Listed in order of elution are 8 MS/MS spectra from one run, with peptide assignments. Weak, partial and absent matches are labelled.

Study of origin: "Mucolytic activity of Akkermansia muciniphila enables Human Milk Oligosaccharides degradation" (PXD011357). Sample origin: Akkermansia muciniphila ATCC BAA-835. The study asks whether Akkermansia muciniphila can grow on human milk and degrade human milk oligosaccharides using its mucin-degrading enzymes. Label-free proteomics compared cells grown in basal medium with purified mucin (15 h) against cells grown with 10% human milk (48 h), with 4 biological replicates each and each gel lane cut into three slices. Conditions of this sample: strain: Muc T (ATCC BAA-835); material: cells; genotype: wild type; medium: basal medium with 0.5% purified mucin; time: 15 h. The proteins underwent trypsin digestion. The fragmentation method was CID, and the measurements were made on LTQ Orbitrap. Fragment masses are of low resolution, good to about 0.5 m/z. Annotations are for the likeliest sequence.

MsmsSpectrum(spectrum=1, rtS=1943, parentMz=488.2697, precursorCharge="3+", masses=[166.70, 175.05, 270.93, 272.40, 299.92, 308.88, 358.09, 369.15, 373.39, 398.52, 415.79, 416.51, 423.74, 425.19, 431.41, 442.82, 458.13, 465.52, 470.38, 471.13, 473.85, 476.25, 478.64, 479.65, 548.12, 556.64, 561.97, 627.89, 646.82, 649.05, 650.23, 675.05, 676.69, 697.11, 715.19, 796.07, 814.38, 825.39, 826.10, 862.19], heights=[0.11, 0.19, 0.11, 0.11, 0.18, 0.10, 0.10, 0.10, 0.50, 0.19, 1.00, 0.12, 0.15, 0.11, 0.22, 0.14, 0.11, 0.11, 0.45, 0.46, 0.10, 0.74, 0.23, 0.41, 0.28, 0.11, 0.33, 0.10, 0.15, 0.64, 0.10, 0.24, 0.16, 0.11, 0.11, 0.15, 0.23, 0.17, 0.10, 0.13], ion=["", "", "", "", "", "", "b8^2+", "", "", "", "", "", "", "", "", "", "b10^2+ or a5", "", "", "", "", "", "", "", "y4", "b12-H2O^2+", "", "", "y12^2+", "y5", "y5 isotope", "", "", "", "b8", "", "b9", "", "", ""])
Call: GITITSAAVTTNWK
Conf.: good
Mods: none
Precursor error: +3.1 ppm
Stretches of unproven order: G1-I2, T3-A8, T11-K14

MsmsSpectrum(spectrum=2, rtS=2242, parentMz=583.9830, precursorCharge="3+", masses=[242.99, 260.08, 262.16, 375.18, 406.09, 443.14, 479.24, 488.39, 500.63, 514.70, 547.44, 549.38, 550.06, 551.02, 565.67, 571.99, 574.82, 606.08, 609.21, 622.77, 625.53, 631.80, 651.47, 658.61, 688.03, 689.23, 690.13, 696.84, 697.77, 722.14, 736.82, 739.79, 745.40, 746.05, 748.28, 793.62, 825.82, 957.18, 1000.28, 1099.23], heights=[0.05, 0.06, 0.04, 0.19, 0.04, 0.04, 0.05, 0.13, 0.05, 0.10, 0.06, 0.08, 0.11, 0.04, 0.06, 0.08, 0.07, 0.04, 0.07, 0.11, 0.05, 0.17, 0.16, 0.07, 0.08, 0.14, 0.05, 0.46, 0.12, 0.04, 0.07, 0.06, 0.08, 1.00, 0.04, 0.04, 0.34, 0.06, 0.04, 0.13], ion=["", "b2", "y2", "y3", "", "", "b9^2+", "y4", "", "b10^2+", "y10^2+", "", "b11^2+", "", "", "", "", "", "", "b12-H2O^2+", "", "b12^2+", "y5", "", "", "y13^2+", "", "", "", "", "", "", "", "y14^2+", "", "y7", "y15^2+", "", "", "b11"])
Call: VC(cam)LNGLGKDAAYIISR
Conf.: firm
Mods: carbamidomethylation on C2
Precursor error: +1.6 ppm
Stretches of unproven order: N4-L6, G7-D9, S15-R16

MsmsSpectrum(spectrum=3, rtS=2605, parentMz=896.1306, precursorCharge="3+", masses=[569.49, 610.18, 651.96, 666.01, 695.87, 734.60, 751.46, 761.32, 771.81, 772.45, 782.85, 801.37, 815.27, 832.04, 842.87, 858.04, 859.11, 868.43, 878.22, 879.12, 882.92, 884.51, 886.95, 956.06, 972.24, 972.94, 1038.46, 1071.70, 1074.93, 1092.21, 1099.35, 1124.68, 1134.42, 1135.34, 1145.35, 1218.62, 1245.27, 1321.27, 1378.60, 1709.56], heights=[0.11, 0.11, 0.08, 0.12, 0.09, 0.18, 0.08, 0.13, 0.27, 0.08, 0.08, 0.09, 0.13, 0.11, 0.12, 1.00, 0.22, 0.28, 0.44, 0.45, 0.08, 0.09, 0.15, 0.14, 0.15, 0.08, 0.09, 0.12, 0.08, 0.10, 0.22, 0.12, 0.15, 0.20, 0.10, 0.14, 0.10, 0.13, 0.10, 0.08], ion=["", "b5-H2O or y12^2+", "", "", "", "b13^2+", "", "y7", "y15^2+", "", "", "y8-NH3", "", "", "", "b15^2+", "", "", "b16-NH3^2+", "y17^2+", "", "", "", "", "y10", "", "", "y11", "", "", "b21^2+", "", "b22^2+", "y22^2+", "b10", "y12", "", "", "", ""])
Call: NFRLPEDGDTPIIM(ox)VGPGTGIAPFR
Conf.: good
Mods: oxidation on M14
Precursor error: +4.3 ppm
Stretches of unproven order: N1-R3, L4-G8, D9-T10, P11-I13, G16-G18, T19-I21, P23-R25

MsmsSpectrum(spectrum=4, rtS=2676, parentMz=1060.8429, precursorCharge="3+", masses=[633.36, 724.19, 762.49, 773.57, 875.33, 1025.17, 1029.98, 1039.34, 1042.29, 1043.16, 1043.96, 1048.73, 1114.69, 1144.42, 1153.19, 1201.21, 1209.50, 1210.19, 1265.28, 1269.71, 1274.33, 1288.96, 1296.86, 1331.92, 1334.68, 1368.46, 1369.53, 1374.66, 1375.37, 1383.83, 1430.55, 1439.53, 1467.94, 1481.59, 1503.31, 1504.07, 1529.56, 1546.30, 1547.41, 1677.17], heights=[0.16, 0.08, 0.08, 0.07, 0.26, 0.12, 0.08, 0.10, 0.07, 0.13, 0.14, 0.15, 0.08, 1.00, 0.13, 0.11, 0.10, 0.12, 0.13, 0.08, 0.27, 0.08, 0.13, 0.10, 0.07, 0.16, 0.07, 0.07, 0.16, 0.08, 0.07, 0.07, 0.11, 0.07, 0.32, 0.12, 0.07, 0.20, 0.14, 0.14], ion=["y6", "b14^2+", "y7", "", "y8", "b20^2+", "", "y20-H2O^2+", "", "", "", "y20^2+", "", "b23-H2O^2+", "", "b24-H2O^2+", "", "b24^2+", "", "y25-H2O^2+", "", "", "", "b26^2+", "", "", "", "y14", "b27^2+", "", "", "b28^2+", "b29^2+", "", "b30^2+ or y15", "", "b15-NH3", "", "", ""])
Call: ILGIDLGTTNSC(cam)MAVMEGGQGTVLENSEGAR
Conf.: good
Mods: carbamidomethylation on C12
Precursor error: +5.4 ppm
Stretches of unproven order: I1-S11, C12-A14, V15-E17, G18-Q20, G21-V23, A30-R31

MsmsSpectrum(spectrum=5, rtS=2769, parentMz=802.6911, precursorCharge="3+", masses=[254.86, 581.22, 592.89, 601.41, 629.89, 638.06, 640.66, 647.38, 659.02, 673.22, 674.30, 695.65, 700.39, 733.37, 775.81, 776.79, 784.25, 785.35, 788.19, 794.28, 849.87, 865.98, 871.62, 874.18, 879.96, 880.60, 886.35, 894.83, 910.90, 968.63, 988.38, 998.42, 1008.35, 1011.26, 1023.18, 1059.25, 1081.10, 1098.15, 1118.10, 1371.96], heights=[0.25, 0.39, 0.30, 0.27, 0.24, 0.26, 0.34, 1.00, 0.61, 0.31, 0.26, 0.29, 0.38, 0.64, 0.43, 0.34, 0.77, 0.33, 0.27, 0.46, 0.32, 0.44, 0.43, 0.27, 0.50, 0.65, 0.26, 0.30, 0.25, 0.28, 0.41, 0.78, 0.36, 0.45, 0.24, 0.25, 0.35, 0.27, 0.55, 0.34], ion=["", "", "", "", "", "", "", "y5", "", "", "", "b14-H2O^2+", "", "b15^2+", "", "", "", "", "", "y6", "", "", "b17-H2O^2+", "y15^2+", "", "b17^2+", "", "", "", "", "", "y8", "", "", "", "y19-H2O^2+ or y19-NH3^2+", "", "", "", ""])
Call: ATVANMAPEYGATMGFFPMDER
Conf.: tentative

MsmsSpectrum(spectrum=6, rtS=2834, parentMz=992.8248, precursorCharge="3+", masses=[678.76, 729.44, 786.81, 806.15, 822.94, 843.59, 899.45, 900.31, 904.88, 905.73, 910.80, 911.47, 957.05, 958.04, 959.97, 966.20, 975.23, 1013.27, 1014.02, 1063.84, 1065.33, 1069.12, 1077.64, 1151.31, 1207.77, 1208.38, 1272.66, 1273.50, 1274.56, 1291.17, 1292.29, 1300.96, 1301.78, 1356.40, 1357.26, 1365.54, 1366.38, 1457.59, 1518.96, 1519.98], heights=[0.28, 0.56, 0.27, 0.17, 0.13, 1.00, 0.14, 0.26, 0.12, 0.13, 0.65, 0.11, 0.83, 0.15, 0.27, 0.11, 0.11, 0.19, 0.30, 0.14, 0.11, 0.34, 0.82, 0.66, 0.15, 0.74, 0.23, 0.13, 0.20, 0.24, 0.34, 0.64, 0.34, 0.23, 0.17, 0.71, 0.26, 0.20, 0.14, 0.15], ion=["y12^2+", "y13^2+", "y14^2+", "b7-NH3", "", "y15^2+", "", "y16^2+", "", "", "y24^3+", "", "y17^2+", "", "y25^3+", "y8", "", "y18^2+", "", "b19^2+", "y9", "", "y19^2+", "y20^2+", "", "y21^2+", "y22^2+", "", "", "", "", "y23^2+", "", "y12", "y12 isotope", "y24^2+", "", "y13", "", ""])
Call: VFEGENFQLNIIDTPGHVDFTAEVER
Conf.: firm
Mods: none
Precursor error: +7.5 ppm
Stretches of unproven order: P15-H17, F20-R26

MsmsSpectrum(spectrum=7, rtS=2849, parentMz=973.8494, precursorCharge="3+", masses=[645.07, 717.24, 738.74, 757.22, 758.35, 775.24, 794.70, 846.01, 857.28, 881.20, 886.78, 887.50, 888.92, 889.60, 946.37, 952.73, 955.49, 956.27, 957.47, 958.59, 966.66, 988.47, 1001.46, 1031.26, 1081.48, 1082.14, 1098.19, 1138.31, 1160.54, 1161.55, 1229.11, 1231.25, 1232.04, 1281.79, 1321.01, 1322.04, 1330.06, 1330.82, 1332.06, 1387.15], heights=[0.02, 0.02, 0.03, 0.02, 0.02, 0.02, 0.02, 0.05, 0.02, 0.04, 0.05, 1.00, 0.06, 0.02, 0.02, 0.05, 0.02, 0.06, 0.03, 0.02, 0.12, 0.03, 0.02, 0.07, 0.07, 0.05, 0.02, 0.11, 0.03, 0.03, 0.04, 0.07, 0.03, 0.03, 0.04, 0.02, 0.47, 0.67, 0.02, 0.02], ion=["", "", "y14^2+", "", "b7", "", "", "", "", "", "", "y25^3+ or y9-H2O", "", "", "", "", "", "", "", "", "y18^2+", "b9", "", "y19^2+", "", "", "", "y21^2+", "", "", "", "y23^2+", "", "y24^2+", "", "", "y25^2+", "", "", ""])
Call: M(ox)IPTGELTEPFVIRPTSETVIGAAFAR
Conf.: good
Mods: oxidation on M1
Precursor error: +1.8 ppm
Stretches of unproven order: M1-I2, G5-E6, P10-I13, R14-R27

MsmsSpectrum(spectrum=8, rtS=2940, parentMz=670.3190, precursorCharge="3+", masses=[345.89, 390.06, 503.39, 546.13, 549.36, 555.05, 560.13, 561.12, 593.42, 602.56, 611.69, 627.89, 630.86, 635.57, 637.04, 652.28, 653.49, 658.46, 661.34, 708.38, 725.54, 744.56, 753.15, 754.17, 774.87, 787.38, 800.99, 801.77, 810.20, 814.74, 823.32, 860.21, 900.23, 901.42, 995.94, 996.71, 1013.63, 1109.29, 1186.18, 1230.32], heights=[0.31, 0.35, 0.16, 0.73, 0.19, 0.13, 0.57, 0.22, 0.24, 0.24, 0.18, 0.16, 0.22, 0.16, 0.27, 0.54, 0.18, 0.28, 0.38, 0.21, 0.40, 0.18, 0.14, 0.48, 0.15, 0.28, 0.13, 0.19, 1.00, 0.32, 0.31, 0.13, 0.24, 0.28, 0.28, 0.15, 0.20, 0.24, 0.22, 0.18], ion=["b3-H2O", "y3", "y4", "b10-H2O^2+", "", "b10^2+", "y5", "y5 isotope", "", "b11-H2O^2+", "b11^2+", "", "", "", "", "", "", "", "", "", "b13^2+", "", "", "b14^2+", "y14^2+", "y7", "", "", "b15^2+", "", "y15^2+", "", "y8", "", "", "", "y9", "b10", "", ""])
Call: ESM(ox)PGMMDTILNLGLNEK
Conf.: fair